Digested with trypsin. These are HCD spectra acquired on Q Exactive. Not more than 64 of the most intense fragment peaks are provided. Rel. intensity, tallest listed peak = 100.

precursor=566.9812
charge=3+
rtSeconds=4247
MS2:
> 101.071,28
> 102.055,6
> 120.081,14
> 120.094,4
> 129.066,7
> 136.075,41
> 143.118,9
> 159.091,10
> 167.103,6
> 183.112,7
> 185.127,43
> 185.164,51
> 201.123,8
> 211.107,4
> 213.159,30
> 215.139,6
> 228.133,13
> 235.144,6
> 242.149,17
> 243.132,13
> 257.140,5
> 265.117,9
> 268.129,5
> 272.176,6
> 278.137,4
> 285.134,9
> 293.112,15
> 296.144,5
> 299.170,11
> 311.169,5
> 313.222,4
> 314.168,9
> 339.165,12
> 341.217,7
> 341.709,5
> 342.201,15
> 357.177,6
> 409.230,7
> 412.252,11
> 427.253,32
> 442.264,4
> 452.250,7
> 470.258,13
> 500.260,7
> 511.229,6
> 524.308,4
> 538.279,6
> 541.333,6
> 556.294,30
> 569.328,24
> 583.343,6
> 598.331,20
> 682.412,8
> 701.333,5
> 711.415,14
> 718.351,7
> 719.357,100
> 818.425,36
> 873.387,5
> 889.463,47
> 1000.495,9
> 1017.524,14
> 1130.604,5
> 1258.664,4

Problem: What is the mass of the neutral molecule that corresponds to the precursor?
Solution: Computed: 1697.922 Da. Method: (m/z − 1.00728) × 3.

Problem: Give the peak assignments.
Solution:
y1 185.127
y2 314.168
y3 427.253
y4 556.294
y5 719.357
y6 818.425
y7 889.463
y8 1017.524
y9 1130.604
y11 1258.664
b2 213.159
b3 342.201
b6 569.328
b7 682.412
y4-H2O 538.279
y8-NH3 1000.495
y8-H2O^2+ 500.260
a2 185.164
a6 541.333
int GA 129.066
int LE-CO 215.139
int VGA 228.133
int LQ 242.149
int LE 243.132
int YE-CO 265.117
int YE 293.112
int QAV 299.170
int VGAL 341.217
int EVGA 357.177
int LQAV 412.252
Q immonium 101.071
E immonium 102.055
Y immonium 136.075

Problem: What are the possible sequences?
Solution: VLEVGALQAVYELER[+10.0083] 99%